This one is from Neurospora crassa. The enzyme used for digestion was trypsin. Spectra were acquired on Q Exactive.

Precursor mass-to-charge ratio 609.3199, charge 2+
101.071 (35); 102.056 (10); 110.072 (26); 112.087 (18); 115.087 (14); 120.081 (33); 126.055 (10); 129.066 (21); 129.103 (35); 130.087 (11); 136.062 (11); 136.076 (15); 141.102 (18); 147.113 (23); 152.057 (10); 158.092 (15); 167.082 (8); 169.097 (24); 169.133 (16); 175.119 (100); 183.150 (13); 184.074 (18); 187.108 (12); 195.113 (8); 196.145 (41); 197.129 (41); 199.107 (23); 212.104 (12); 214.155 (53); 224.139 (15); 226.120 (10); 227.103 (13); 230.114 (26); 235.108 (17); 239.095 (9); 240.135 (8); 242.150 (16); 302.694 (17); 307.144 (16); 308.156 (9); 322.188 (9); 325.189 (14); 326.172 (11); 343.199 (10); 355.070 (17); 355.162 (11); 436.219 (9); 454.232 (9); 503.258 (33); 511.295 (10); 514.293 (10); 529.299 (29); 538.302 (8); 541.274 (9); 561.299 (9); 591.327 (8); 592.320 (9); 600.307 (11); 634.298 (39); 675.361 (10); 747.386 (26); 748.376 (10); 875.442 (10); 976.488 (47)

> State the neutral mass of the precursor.
The expression (m/z − 1.00728) × 2 evaluates to 1216.625 Da.

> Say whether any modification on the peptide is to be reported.
No modification to report.

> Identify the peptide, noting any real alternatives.
1) QITQLMGGVDR, probability 99%

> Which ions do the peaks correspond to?
175.119 y1
503.258 y5
634.298 y6
747.386 y7
875.442 y8
976.488 y9
242.150 b2
343.199 b3
158.092 y1-17
224.139 b2-18
325.189 b3-18
326.172 b3-17
454.232 b4-17
101.071 a1
214.155 a2
112.087 imm(R-17)

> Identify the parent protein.
2,3-bisphosphoglycerate-independent phosphoglycerate mutase (emp-6, Q7S5B2), residues 268 to 278.

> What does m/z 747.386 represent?
Assignment for m/z 747.386: y7, i.e. the last 7 residues (LMGGVDR), charge 1+.